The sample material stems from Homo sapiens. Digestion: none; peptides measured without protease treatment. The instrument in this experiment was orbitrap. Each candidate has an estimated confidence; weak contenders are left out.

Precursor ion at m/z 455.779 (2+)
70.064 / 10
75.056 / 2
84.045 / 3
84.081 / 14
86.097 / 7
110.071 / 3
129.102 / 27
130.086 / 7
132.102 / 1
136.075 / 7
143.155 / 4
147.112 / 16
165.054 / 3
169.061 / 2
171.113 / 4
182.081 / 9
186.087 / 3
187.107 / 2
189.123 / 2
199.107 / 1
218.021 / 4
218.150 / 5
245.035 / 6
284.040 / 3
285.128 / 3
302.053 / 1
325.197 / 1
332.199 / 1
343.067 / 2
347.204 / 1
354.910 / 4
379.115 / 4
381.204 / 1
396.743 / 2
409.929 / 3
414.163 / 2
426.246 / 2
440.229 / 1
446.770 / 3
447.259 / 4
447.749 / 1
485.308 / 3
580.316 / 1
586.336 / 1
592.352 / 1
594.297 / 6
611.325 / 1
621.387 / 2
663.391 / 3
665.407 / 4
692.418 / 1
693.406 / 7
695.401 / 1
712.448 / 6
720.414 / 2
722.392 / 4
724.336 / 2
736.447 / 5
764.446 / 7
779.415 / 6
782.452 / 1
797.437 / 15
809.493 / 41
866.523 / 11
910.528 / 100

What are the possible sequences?
TPARPGLAK - confident

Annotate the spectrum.
y(8): 809.493
y(1)-H2O: 129.102
y(1): 147.112
imm. K-NH3: 84.081
imm. P: 70.064
imm. L/I: 86.097
b(7): 693.406
y(1)-NH3: 130.086
b(8): 764.446
y(7): 712.448
a(8): 736.447
y(2): 218.150
a(2): 171.113
p-NH3²⁺: 447.259
a(7): 665.407
y(5): 485.308
p-H2O²⁺: 446.770
b(4): 426.246
y(8)-NH3²⁺: 396.743
int PARPGL: 592.352
b(2): 199.107
int PAR: 325.197
b(7)²⁺: 347.204
b(6): 580.316

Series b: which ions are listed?
b2, b4, b6, b7 and b8.